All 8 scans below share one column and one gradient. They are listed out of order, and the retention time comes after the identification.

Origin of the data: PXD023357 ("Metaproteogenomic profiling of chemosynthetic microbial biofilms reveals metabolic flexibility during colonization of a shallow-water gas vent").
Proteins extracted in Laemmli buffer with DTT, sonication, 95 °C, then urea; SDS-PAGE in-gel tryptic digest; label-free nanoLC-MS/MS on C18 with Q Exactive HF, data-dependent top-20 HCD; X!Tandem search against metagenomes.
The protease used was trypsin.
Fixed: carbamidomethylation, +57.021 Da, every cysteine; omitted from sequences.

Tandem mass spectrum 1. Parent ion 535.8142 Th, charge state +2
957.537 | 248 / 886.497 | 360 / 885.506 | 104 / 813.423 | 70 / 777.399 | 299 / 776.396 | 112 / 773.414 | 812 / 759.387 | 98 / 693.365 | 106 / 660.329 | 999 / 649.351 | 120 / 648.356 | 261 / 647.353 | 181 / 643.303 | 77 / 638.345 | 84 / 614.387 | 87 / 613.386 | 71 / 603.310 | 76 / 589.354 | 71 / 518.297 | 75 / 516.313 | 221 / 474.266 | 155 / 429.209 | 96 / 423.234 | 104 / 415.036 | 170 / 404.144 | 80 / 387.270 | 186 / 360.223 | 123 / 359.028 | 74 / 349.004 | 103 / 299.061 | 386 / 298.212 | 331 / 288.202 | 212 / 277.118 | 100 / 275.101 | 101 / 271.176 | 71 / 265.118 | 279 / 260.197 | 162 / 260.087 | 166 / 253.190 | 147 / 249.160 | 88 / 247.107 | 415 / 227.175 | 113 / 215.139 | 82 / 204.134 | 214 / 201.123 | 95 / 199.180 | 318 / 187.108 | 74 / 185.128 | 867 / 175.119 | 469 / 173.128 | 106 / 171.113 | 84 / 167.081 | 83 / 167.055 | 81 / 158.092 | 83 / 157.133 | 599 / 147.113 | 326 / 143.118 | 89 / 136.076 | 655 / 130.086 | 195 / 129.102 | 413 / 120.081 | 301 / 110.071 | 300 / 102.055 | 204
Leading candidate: IAIIGENGVGK
Certainty: near certain, 99%
Labelled peaks:
957.537 | 248 <y10> / 886.497 | 360 <y9> / 885.506 | 104 <none> / 813.423 | 70 <none> / 777.399 | 299 <none> / 776.396 | 112 <none> / 773.414 | 812 <y8> / 759.387 | 98 <none> / 693.365 | 106 <none> / 660.329 | 999 <y7> / 649.351 | 120 <none> / 648.356 | 261 <none> / 647.353 | 181 <none> / 643.303 | 77 <y7-NH3> / 638.345 | 84 <none> / 614.387 | 87 <none> / 613.386 | 71 <none> / 603.310 | 76 <y6> / 589.354 | 71 <none> / 518.297 | 75 <none> / 516.313 | 221 <none> / 474.266 | 155 <y5> / 429.209 | 96 <none> / 423.234 | 104 <none> / 415.036 | 170 <none> / 404.144 | 80 <none> / 387.270 | 186 <none> / 360.223 | 123 <y4> / 359.028 | 74 <none> / 349.004 | 103 <none> / 299.061 | 386 <none> / 298.212 | 331 <b3> / 288.202 | 212 <none> / 277.118 | 100 <none> / 275.101 | 101 <none> / 271.176 | 71 <none> / 265.118 | 279 <none> / 260.197 | 162 <none> / 260.087 | 166 <none> / 253.190 | 147 <none> / 249.160 | 88 <none> / 247.107 | 415 <none> / 227.175 | 113 <none> / 215.139 | 82 <none> / 204.134 | 214 <y2> / 201.123 | 95 <none> / 199.180 | 318 <none> / 187.108 | 74 <y2-NH3> / 185.128 | 867 <b2> / 175.119 | 469 <none> / 173.128 | 106 <none> / 171.113 | 84 <none> / 167.081 | 83 <none> / 167.055 | 81 <none> / 158.092 | 83 <none> / 157.133 | 599 <a2> / 147.113 | 326 <y1> / 143.118 | 89 <none> / 136.076 | 655 <none> / 130.086 | 195 <y1-NH3> / 129.102 | 413 <y1-H2O> / 120.081 | 301 <none> / 110.071 | 300 <none> / 102.055 | 204 <immonium E>
Eluted at 78.7 min

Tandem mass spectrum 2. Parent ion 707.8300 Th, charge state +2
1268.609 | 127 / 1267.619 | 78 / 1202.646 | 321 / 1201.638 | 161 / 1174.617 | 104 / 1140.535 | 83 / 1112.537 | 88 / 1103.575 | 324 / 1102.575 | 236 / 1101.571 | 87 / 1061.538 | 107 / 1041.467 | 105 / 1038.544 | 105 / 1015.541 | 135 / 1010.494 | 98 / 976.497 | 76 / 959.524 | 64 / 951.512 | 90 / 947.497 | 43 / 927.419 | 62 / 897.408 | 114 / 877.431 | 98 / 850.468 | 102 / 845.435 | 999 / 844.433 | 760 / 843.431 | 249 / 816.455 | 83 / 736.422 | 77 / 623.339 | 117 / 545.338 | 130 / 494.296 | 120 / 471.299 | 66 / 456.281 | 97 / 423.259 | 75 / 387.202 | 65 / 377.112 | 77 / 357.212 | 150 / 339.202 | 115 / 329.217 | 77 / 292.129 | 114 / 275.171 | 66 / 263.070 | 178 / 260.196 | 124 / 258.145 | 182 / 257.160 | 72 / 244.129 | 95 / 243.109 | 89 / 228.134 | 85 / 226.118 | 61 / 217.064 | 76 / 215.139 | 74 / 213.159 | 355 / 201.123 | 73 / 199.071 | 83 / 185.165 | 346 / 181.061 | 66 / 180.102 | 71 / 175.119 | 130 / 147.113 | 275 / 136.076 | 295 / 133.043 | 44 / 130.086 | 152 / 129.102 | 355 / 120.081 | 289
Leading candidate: M[Oxidation]DNSTNIEAYLK
Certainty: near certain, 99%
Labelled peaks:
1268.609 | 127 <none> / 1267.619 | 78 <y11> / 1202.646 | 321 <none> / 1201.638 | 161 <none> / 1174.617 | 104 <none> / 1140.535 | 83 <none> / 1112.537 | 88 <none> / 1103.575 | 324 <none> / 1102.575 | 236 <none> / 1101.571 | 87 <none> / 1061.538 | 107 <none> / 1041.467 | 105 <none> / 1038.544 | 105 <y9> / 1015.541 | 135 <none> / 1010.494 | 98 <none> / 976.497 | 76 <none> / 959.524 | 64 <none> / 951.512 | 90 <y8> / 947.497 | 43 <none> / 927.419 | 62 <none> / 897.408 | 114 <none> / 877.431 | 98 <none> / 850.468 | 102 <y7> / 845.435 | 999 <none> / 844.433 | 760 <none> / 843.431 | 249 <none> / 816.455 | 83 <none> / 736.422 | 77 <y6> / 623.339 | 117 <y5> / 545.338 | 130 <none> / 494.296 | 120 <y4> / 471.299 | 66 <none> / 456.281 | 97 <none> / 423.259 | 75 <y3> / 387.202 | 65 <none> / 377.112 | 77 <b3> / 357.212 | 150 <none> / 339.202 | 115 <none> / 329.217 | 77 <none> / 292.129 | 114 <none> / 275.171 | 66 <none> / 263.070 | 178 <b2> / 260.196 | 124 <y2> / 258.145 | 182 <none> / 257.160 | 72 <none> / 244.129 | 95 <none> / 243.109 | 89 <none> / 228.134 | 85 <none> / 226.118 | 61 <none> / 217.064 | 76 <none> / 215.139 | 74 <none> / 213.159 | 355 <none> / 201.123 | 73 <none> / 199.071 | 83 <b2-CH4SO> / 185.165 | 346 <none> / 181.061 | 66 <none> / 180.102 | 71 <none> / 175.119 | 130 <none> / 147.113 | 275 <y1> / 136.076 | 295 <immonium Y> / 133.043 | 44 <none> / 130.086 | 152 <y1-NH3> / 129.102 | 355 <y1-H2O> / 120.081 | 289 <none>
Eluted at 101.8 min

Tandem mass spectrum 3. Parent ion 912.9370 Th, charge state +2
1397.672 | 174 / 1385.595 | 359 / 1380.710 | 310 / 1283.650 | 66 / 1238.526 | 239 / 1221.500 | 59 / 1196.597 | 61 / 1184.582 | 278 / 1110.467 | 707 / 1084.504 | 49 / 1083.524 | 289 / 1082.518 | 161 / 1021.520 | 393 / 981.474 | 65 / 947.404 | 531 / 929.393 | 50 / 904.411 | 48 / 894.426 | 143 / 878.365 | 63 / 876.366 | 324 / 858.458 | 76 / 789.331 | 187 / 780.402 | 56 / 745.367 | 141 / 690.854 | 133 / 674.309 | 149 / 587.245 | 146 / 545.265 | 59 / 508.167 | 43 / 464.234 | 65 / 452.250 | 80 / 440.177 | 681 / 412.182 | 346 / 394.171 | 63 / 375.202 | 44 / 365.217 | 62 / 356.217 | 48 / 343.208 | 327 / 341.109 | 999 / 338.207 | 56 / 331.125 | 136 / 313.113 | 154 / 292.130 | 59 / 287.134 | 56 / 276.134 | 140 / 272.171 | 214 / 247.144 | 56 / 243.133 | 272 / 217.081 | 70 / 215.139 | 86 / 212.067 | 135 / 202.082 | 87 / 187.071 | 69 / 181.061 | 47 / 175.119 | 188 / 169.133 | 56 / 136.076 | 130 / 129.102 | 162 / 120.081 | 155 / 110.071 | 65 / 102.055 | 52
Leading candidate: SNENPVYYIQYAHAR
Certainty: near certain, 99%
Labelled peaks:
1397.672 | 174 <none> / 1385.595 | 359 <none> / 1380.710 | 310 <y11> / 1283.650 | 66 <y10> / 1238.526 | 239 <none> / 1221.500 | 59 <none> / 1196.597 | 61 <none> / 1184.582 | 278 <y9> / 1110.467 | 707 <none> / 1084.504 | 49 <none> / 1083.524 | 289 <none> / 1082.518 | 161 <none> / 1021.520 | 393 <y8> / 981.474 | 65 <none> / 947.404 | 531 <none> / 929.393 | 50 <none> / 904.411 | 48 <none> / 894.426 | 143 <none> / 878.365 | 63 <none> / 876.366 | 324 <none> / 858.458 | 76 <y7> / 789.331 | 187 <none> / 780.402 | 56 <none> / 745.367 | 141 <y6> / 690.854 | 133 <y11++> / 674.309 | 149 <none> / 587.245 | 146 <none> / 545.265 | 59 <none> / 508.167 | 43 <none> / 464.234 | 65 <none> / 452.250 | 80 <none> / 440.177 | 681 <none> / 412.182 | 346 <none> / 394.171 | 63 <none> / 375.202 | 44 <none> / 365.217 | 62 <none> / 356.217 | 48 <none> / 343.208 | 327 <none> / 341.109 | 999 <none> / 338.207 | 56 <none> / 331.125 | 136 <b3> / 313.113 | 154 <b3-H2O> / 292.130 | 59 <none> / 287.134 | 56 <none> / 276.134 | 140 <none> / 272.171 | 214 <none> / 247.144 | 56 <none> / 243.133 | 272 <none> / 217.081 | 70 <none> / 215.139 | 86 <none> / 212.067 | 135 <none> / 202.082 | 87 <b2> / 187.071 | 69 <none> / 181.061 | 47 <none> / 175.119 | 188 <y1> / 169.133 | 56 <none> / 136.076 | 130 <immonium Y> / 129.102 | 162 <none> / 120.081 | 155 <none> / 110.071 | 65 <immonium H> / 102.055 | 52 <immonium E>
Eluted at 104.3 min

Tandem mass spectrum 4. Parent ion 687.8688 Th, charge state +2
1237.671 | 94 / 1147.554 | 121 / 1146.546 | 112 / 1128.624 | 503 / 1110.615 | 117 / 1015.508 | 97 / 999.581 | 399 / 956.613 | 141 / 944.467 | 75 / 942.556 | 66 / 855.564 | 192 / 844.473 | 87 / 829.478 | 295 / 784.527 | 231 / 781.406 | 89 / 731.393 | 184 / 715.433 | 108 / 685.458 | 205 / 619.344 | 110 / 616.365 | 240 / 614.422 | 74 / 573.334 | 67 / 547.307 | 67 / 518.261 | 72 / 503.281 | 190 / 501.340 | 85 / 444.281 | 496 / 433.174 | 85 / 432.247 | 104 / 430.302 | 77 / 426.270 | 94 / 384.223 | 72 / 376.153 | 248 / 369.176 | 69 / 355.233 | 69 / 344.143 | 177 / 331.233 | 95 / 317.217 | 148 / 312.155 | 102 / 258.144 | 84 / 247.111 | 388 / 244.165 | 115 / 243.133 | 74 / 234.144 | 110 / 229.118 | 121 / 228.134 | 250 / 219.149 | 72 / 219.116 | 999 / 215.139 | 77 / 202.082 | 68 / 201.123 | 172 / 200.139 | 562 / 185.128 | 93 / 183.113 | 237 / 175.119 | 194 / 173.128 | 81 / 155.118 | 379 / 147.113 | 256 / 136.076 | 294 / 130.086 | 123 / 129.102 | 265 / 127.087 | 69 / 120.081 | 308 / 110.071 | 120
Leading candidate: M[Oxidation]VEGINVLADAVK
Certainty: near certain, 99%
Labelled peaks:
1237.671 | 94 <none> / 1147.554 | 121 <none> / 1146.546 | 112 <none> / 1128.624 | 503 <y11> / 1110.615 | 117 <y11-H2O> / 1015.508 | 97 <none> / 999.581 | 399 <y10> / 956.613 | 141 <none> / 944.467 | 75 <none> / 942.556 | 66 <y9> / 855.564 | 192 <none> / 844.473 | 87 <none> / 829.478 | 295 <y8> / 784.527 | 231 <none> / 781.406 | 89 <none> / 731.393 | 184 <none> / 715.433 | 108 <y7> / 685.458 | 205 <none> / 619.344 | 110 <none> / 616.365 | 240 <y6> / 614.422 | 74 <none> / 573.334 | 67 <none> / 547.307 | 67 <none> / 518.261 | 72 <none> / 503.281 | 190 <y5> / 501.340 | 85 <none> / 444.281 | 496 <none> / 433.174 | 85 <b4> / 432.247 | 104 <y4> / 430.302 | 77 <none> / 426.270 | 94 <none> / 384.223 | 72 <int. GINV> / 376.153 | 248 <b3> / 369.176 | 69 <b4-CH4SO> / 355.233 | 69 <none> / 344.143 | 177 <none> / 331.233 | 95 <none> / 317.217 | 148 <y3> / 312.155 | 102 <b3-CH4SO> / 258.144 | 84 <none> / 247.111 | 388 <b2> / 244.165 | 115 <none> / 243.133 | 74 <none> / 234.144 | 110 <none> / 229.118 | 121 <none> / 228.134 | 250 <none> / 219.149 | 72 <none> / 219.116 | 999 <a2> / 215.139 | 77 <none> / 202.082 | 68 <none> / 201.123 | 172 <none> / 200.139 | 562 <none> / 185.128 | 93 <none> / 183.113 | 237 <b2-CH4SO> / 175.119 | 194 <none> / 173.128 | 81 <none> / 155.118 | 379 <none> / 147.113 | 256 <y1> / 136.076 | 294 <none> / 130.086 | 123 <y1-NH3> / 129.102 | 265 <y1-H2O> / 127.087 | 69 <none> / 120.081 | 308 <none> / 110.071 | 120 <none>
Eluted at 126.8 min

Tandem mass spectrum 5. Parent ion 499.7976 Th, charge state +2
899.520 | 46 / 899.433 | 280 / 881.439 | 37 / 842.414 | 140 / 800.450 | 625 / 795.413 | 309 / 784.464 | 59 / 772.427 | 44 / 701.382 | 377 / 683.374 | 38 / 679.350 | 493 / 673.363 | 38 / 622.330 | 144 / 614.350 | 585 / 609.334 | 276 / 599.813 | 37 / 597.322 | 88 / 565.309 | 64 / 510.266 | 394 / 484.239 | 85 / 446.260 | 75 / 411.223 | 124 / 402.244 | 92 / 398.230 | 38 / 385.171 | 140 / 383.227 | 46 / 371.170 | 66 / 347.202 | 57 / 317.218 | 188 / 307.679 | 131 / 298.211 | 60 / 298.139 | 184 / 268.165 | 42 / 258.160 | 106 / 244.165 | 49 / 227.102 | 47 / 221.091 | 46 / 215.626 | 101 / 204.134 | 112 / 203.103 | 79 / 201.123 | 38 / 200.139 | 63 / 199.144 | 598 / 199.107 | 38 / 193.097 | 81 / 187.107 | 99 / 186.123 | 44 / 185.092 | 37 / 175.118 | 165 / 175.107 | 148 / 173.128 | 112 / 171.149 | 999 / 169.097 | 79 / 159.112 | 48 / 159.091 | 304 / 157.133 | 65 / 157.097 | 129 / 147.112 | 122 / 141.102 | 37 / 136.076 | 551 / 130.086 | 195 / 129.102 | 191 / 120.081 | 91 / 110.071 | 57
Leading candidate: VVVSPAEIGK
Certainty: near certain, 99%
Labelled peaks:
899.520 | 46 <y9> / 899.433 | 280 <none> / 881.439 | 37 <none> / 842.414 | 140 <none> / 800.450 | 625 <y8> / 795.413 | 309 <none> / 784.464 | 59 <none> / 772.427 | 44 <none> / 701.382 | 377 <y7> / 683.374 | 38 <y7-H2O> / 679.350 | 493 <none> / 673.363 | 38 <none> / 622.330 | 144 <none> / 614.350 | 585 <y6> / 609.334 | 276 <none> / 599.813 | 37 <none> / 597.322 | 88 <y6-NH3> / 565.309 | 64 <none> / 510.266 | 394 <none> / 484.239 | 85 <none> / 446.260 | 75 <y4> / 411.223 | 124 <int. PAEI> / 402.244 | 92 <none> / 398.230 | 38 <none> / 385.171 | 140 <int. SPAE> / 383.227 | 46 <int. VVSP> / 371.170 | 66 <none> / 347.202 | 57 <none> / 317.218 | 188 <y3> / 307.679 | 131 <y6++> / 298.211 | 60 <b3> / 298.139 | 184 <int. PAE> / 268.165 | 42 <none> / 258.160 | 106 <none> / 244.165 | 49 <none> / 227.102 | 47 <none> / 221.091 | 46 <none> / 215.626 | 101 <none> / 204.134 | 112 <y2> / 203.103 | 79 <none> / 201.123 | 38 <none> / 200.139 | 63 <none> / 199.144 | 598 <b2> / 199.107 | 38 <none> / 193.097 | 81 <none> / 187.107 | 99 <y2-NH3> / 186.123 | 44 <y2-H2O> / 185.092 | 37 <int. SP> / 175.118 | 165 <none> / 175.107 | 148 <none> / 173.128 | 112 <none> / 171.149 | 999 <a2> / 169.097 | 79 <int. PA> / 159.112 | 48 <none> / 159.091 | 304 <none> / 157.133 | 65 <none> / 157.097 | 129 <int. SP-CO> / 147.112 | 122 <y1> / 141.102 | 37 <int. PA-CO> / 136.076 | 551 <none> / 130.086 | 195 <y1-NH3> / 129.102 | 191 <y1-H2O> / 120.081 | 91 <none> / 110.071 | 57 <none>
Eluted at 68.8 min

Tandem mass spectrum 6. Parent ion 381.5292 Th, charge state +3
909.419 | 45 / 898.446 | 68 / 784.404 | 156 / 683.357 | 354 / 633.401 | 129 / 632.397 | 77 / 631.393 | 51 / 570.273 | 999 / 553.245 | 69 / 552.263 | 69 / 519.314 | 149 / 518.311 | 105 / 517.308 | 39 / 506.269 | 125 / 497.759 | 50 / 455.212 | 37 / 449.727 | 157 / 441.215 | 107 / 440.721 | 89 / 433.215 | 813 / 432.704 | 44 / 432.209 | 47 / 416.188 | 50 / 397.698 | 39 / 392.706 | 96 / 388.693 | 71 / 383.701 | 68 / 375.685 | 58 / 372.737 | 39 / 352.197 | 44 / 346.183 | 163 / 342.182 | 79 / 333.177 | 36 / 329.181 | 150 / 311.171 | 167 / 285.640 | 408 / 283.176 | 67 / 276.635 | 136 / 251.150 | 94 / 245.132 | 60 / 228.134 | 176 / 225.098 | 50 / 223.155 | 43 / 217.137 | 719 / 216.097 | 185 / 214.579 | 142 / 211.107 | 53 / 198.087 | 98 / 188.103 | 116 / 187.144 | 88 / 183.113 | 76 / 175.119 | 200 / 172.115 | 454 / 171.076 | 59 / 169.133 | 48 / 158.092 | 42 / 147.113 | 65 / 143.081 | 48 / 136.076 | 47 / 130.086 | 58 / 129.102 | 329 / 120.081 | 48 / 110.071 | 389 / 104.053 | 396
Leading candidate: MLNTLHSGNR
Certainty: near certain, 99%
Labelled peaks:
909.419 | 45 <none> / 898.446 | 68 <y8> / 784.404 | 156 <y7> / 683.357 | 354 <y6> / 633.401 | 129 <none> / 632.397 | 77 <none> / 631.393 | 51 <none> / 570.273 | 999 <y5> / 553.245 | 69 <y5-NH3> / 552.263 | 69 <y5-H2O> / 519.314 | 149 <none> / 518.311 | 105 <none> / 517.308 | 39 <none> / 506.269 | 125 <y9++> / 497.759 | 50 <y9-NH3++> / 455.212 | 37 <none> / 449.727 | 157 <y8++> / 441.215 | 107 <y8-NH3++> / 440.721 | 89 <y8-H2O++> / 433.215 | 813 <y4> / 432.704 | 44 <none> / 432.209 | 47 <none> / 416.188 | 50 <y4-NH3> / 397.698 | 39 <none> / 392.706 | 96 <y7++> / 388.693 | 71 <none> / 383.701 | 68 <y7-H2O++> / 375.685 | 58 <none> / 372.737 | 39 <none> / 352.197 | 44 <int. TLH> / 346.183 | 163 <y3> / 342.182 | 79 <y6++> / 333.177 | 36 <y6-H2O++> / 329.181 | 150 <int. LNT> / 311.171 | 167 <int. LNT-H2O> / 285.640 | 408 <y5++> / 283.176 | 67 <none> / 276.635 | 136 <y5-H2O++> / 251.150 | 94 <int. LH> / 245.132 | 60 <b2> / 228.134 | 176 <int. LN> / 225.098 | 50 <int. HS> / 223.155 | 43 <int. LH-CO> / 217.137 | 719 <a2> / 216.097 | 185 <int. NT> / 214.579 | 142 <none> / 211.107 | 53 <none> / 198.087 | 98 <int. NT-H2O> / 188.103 | 116 <int. NT-CO> / 187.144 | 88 <none> / 183.113 | 76 <none> / 175.119 | 200 <y1> / 172.115 | 454 <none> / 171.076 | 59 <none> / 169.133 | 48 <none> / 158.092 | 42 <y1-NH3> / 147.113 | 65 <none> / 143.081 | 48 <none> / 136.076 | 47 <none> / 130.086 | 58 <none> / 129.102 | 329 <none> / 120.081 | 48 <none> / 110.071 | 389 <immonium H> / 104.053 | 396 <immonium M>
Eluted at 40.0 min

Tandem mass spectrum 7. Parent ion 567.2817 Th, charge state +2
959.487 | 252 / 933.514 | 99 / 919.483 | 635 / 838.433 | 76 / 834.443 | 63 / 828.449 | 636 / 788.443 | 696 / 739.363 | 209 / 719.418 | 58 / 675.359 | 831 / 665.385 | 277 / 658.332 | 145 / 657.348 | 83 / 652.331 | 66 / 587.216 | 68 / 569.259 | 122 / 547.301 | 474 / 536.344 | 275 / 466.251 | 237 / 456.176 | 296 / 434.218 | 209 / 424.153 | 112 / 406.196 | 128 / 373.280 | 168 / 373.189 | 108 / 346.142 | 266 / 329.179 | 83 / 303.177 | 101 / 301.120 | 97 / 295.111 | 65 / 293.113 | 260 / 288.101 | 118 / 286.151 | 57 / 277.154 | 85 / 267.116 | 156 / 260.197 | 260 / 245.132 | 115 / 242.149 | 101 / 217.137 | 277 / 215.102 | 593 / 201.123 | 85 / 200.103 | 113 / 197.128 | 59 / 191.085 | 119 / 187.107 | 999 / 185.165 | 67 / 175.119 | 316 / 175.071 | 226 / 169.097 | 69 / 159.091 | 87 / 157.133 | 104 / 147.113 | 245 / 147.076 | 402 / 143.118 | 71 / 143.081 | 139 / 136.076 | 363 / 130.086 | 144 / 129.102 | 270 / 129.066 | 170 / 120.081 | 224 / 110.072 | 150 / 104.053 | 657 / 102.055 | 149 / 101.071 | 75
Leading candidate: SSMYEYLLK
Certainty: near certain, 99%
Labelled peaks:
959.487 | 252 <y7> / 933.514 | 99 <none> / 919.483 | 635 <none> / 838.433 | 76 <none> / 834.443 | 63 <none> / 828.449 | 636 <y6> / 788.443 | 696 <none> / 739.363 | 209 <none> / 719.418 | 58 <none> / 675.359 | 831 <none> / 665.385 | 277 <y5> / 658.332 | 145 <none> / 657.348 | 83 <none> / 652.331 | 66 <none> / 587.216 | 68 <int. MYEY> / 569.259 | 122 <int. YEYL> / 547.301 | 474 <none> / 536.344 | 275 <y4> / 466.251 | 237 <none> / 456.176 | 296 <int. YEY> / 434.218 | 209 <none> / 424.153 | 112 <int. MYE> / 406.196 | 128 <int. EYL> / 373.280 | 168 <y3> / 373.189 | 108 <none> / 346.142 | 266 <none> / 329.179 | 83 <none> / 303.177 | 101 <none> / 301.120 | 97 <none> / 295.111 | 65 <none> / 293.113 | 260 <none> / 288.101 | 118 <b3-H2O> / 286.151 | 57 <none> / 277.154 | 85 <none> / 267.116 | 156 <none> / 260.197 | 260 <y2> / 245.132 | 115 <none> / 242.149 | 101 <none> / 217.137 | 277 <none> / 215.102 | 593 <none> / 201.123 | 85 <none> / 200.103 | 113 <none> / 197.128 | 59 <none> / 191.085 | 119 <none> / 187.107 | 999 <none> / 185.165 | 67 <none> / 175.119 | 316 <none> / 175.071 | 226 <b2> / 169.097 | 69 <none> / 159.091 | 87 <none> / 157.133 | 104 <none> / 147.113 | 245 <y1> / 147.076 | 402 <a2> / 143.118 | 71 <none> / 143.081 | 139 <none> / 136.076 | 363 <immonium Y> / 130.086 | 144 <y1-NH3> / 129.102 | 270 <y1-H2O> / 129.066 | 170 <none> / 120.081 | 224 <none> / 110.072 | 150 <none> / 104.053 | 657 <immonium M> / 102.055 | 149 <immonium E> / 101.071 | 75 <none>
Eluted at 119.5 min

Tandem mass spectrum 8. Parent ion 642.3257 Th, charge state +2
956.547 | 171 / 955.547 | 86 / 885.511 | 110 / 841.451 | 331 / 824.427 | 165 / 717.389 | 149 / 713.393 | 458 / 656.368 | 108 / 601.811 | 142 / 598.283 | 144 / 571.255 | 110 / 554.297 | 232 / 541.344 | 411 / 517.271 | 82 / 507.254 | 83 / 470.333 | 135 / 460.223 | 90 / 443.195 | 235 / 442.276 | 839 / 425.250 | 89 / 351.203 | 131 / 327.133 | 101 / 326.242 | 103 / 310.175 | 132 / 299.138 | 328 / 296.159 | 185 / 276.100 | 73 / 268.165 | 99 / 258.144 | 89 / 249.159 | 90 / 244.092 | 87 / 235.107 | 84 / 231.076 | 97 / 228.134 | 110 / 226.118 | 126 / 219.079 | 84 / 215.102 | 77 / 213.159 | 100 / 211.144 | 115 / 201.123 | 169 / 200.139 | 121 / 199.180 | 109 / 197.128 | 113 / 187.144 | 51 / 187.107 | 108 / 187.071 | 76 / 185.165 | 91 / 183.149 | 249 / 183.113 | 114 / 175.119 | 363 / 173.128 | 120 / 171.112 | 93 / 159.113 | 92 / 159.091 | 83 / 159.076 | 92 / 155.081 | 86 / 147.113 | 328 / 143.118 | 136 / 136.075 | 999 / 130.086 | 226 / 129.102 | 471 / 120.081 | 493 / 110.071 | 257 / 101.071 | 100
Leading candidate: [Gln->pyro-Glu]-QLAM[Oxidation]QGDVPGLR
Certainty: near certain, 99%
Labelled peaks:
956.547 | 171 <none> / 955.547 | 86 <none> / 885.511 | 110 <none> / 841.451 | 331 <y8> / 824.427 | 165 <y8-NH3> / 717.389 | 149 <none> / 713.393 | 458 <y7> / 656.368 | 108 <y6> / 601.811 | 142 <none> / 598.283 | 144 <none> / 571.255 | 110 <b5> / 554.297 | 232 <none> / 541.344 | 411 <y5> / 517.271 | 82 <none> / 507.254 | 83 <b5-CH4SO> / 470.333 | 135 <none> / 460.223 | 90 <int. LAM[Oxidation]Q> / 443.195 | 235 <b4> / 442.276 | 839 <y4> / 425.250 | 89 <y4-NH3> / 351.203 | 131 <none> / 327.133 | 101 <none> / 326.242 | 103 <none> / 310.175 | 132 <none> / 299.138 | 328 <none> / 296.159 | 185 <b3> / 276.100 | 73 <none> / 268.165 | 99 <a3> / 258.144 | 89 <none> / 249.159 | 90 <none> / 244.092 | 87 <none> / 235.107 | 84 <none> / 231.076 | 97 <none> / 228.134 | 110 <none> / 226.118 | 126 <none> / 219.079 | 84 <none> / 215.102 | 77 <none> / 213.159 | 100 <none> / 211.144 | 115 <none> / 201.123 | 169 <none> / 200.139 | 121 <none> / 199.180 | 109 <none> / 197.128 | 113 <a2> / 187.144 | 51 <none> / 187.107 | 108 <none> / 187.071 | 76 <none> / 185.165 | 91 <none> / 183.149 | 249 <none> / 183.113 | 114 <none> / 175.119 | 363 <y1> / 173.128 | 120 <none> / 171.112 | 93 <none> / 159.113 | 92 <none> / 159.091 | 83 <none> / 159.076 | 92 <none> / 155.081 | 86 <none> / 147.113 | 328 <none> / 143.118 | 136 <none> / 136.075 | 999 <none> / 130.086 | 226 <none> / 129.102 | 471 <none> / 120.081 | 493 <none> / 110.071 | 257 <none> / 101.071 | 100 <immonium Q>
Eluted at 103.7 min